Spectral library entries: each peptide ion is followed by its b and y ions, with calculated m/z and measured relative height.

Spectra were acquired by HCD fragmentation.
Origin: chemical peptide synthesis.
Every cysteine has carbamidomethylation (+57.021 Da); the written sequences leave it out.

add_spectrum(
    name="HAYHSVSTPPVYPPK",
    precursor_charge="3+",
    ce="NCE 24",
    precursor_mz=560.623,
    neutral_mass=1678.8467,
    peakList=[(399.23, 100, "y7^2"), (797.46, 91, "y7"), (985.54, 60, "y9"), (348.17, 59, "b6^2"), (298.63, 47, "b5^2"), (341.22, 39, "y3"), (391.68, 31, "b7^2"), (700.40, 27, "y6"), (442.21, 25, "b8^2"), (539.26, 20, "b10^2"), (883.41, 18, "b8"), (898.50, 15, "y8"), (588.79, 14, "b11^2"), (596.26, 11, "b5"), (670.33, 10, "b12^2"), (509.23, 10, "b4"), (255.12, 9, "b4^2"), (695.33, 8, "b6"), (244.17, 8, "y2"), (1084.60, 7, "y10"), (449.76, 6, "y8^2"), (504.28, 5, "y4"), (771.90, 5, "y14^2"), (782.36, 4, "b7"), (490.73, 3, "b9^2"), (718.85, 3, "b13^2"), (147.11, 3, "y1"), (1171.64, 3, "y11"), (736.38, 3, "y13^2"), (209.10, 2, "b2"), (1176.58, 2, "b11")]
)

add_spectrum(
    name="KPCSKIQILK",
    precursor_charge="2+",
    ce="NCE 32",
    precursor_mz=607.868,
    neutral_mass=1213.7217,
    peakList=[(147.11, 100, "y1"), (543.82, 61, "y9^2"), (1086.63, 33, "y9"), (226.15, 31, "b2"), (260.20, 24, "y2"), (478.27, 21, "b8^2"), (1068.62, 20, "b9"), (989.58, 20, "y8"), (842.46, 19, "b7"), (955.54, 17, "b8"), (714.40, 17, "b6"), (473.22, 16, "b4"), (534.82, 14, "b9^2"), (829.55, 12, "y7")]
)

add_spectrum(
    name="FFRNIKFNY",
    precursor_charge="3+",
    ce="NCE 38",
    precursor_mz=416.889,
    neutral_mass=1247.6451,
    peakList=[(565.29, 100, "b4"), (182.08, 90, "y1"), (678.37, 54, "b5"), (451.25, 51, "b3"), (477.27, 37, "b7^2"), (806.47, 37, "b6"), (403.74, 36, "b6^2"), (295.14, 14, "b2"), (296.12, 9, "y2"), (283.15, 6, "b4^2"), (571.29, 5, "y4"), (953.54, 4, "b7"), (534.29, 4, "b8^2"), (551.30, 2, "y8^2"), (339.69, 2, "b5^2"), (443.19, 1, "y3")]
)

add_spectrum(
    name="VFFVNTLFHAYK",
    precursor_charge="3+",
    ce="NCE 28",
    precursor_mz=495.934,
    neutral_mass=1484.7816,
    peakList=[(620.33, 100, "y10^2"), (247.14, 75, "b2"), (993.52, 66, "y8"), (546.80, 48, "y9^2"), (665.34, 35, "y5"), (693.86, 34, "y11^2"), (497.26, 28, "y8^2"), (879.47, 24, "y7"), (1092.58, 18, "y9"), (778.42, 18, "y6"), (518.27, 17, "y4"), (147.11, 15, "y1"), (381.21, 14, "y3"), (394.21, 10, "b3"), (440.24, 6, "y7^2"), (310.18, 5, "y2")]
)

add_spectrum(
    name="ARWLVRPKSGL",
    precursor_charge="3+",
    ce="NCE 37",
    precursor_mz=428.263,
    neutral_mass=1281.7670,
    peakList=[(132.10, 100, "y1"), (527.31, 41, "b4"), (504.32, 38, "b8^2"), (576.34, 37, "b10^2"), (189.12, 34, "y2"), (228.15, 32, "b2"), (391.74, 29, "b6^2"), (414.22, 23, "b3"), (626.38, 22, "b5"), (756.47, 17, "y7"), (404.25, 11, "y4"), (501.30, 8, "y5")]
)